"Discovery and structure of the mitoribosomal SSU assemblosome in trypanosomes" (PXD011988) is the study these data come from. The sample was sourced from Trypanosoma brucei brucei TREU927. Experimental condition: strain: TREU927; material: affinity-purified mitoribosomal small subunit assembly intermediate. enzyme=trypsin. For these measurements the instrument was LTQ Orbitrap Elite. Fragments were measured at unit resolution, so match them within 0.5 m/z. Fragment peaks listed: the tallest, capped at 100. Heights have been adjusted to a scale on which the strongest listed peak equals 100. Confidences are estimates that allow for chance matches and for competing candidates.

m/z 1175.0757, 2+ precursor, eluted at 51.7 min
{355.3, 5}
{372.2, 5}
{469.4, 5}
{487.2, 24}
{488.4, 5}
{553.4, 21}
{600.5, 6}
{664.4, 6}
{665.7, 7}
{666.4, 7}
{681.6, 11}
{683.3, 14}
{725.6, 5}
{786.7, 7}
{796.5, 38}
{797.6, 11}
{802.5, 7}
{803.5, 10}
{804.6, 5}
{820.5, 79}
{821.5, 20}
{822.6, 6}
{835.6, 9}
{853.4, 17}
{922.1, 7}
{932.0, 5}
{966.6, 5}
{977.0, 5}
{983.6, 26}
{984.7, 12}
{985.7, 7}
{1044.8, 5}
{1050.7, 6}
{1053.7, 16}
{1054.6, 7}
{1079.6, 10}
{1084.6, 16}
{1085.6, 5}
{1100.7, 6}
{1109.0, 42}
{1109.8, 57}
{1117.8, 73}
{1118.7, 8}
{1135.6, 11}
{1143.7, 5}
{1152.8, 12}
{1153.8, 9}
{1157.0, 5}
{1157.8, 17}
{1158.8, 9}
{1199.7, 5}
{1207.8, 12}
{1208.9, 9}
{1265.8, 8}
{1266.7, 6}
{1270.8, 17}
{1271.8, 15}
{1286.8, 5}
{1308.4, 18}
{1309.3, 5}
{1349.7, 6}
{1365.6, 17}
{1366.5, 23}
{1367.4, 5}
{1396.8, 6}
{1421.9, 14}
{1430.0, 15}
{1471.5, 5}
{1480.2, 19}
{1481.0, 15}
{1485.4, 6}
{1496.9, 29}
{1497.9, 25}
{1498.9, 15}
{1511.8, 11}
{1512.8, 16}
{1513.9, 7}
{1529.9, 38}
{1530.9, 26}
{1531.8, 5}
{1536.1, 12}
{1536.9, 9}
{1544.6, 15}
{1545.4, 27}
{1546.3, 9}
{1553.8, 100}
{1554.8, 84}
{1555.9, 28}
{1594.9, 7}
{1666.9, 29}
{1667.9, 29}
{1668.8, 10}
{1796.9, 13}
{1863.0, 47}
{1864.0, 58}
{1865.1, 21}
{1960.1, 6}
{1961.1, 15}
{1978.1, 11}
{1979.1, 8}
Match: DQKDPVIGPEWTYPGIYENK (confidence 99%)
Modifications: none | Molecular formula: C108H157N25O34 | Monoisotopic mass: 2348.1325 Da | Error: +1.9 ppm | Matched intensity: 61% | Bond coverage: 12 of 19 | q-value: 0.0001 | From protein: Uncharacterized protein (Tb08.26N11.330, Q581Z4) | Residues: 92-111 | Protein's organism: Trypanosoma brucei | Order taken from the database: P5-V6, P9-E10, P14-I16, Y17-K20
Fragment assignments: b3-NH3 at 355.3 | b4-H2O at 469.4 | b4 at 487.2 | b4 isotope at 488.4 | y4 at 553.4 | b6 at 683.3 | b7 at 796.5 | b7 isotope at 797.6 | y7-H2O at 802.5 | y7-NH3 at 803.5 | y7-NH3 isotope at 804.6 | y7 at 820.5 | y7 isotope at 821.5 | b8-H2O at 835.6 | b8 at 853.4 | y16++ at 932.0 | y8-NH3 at 966.6 | y8 at 983.6 | y8 isotope at 984.7 | y18++ at 1053.7 | b10 at 1079.6 | y9 at 1084.6 | y9 isotope at 1085.6 | y19++ at 1117.8 | b11 at 1265.8 | b11 isotope at 1266.7 | y10 at 1270.8 | y10 isotope at 1271.8 | b12-NH3 at 1349.7 | y12 at 1496.9 | y12 isotope at 1497.9 | b13-H2O at 1511.8 | b13-NH3 at 1512.8 | b13-NH3 isotope at 1513.9 | b13 at 1529.9 | b13 isotope at 1530.9 | y13 at 1553.8 | y13 isotope at 1554.8 | y14 at 1666.9 | y14 isotope at 1667.9 | b16 at 1796.9 | y16 at 1863.0 | y16 isotope at 1864.0 | y17 at 1978.1 | y17 isotope at 1979.1